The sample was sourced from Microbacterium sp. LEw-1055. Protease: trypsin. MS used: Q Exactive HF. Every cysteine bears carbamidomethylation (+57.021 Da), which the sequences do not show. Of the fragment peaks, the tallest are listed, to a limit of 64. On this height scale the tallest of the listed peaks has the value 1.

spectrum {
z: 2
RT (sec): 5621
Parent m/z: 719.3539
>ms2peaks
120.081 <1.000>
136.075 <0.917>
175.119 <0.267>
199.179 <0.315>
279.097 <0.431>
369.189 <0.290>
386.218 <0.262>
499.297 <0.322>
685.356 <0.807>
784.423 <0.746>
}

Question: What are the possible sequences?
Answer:
- YDFDIVGELPNR, probability 99%

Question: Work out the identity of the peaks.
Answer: 175.119 is y(1) | 386.218 is y(3) | 499.297 is y(4) | 685.356 is y(6) | 784.423 is y(7) | 279.097 is b(2) | 369.189 is y(3)-NH3 | 120.081 is immonium F | 136.075 is immonium Y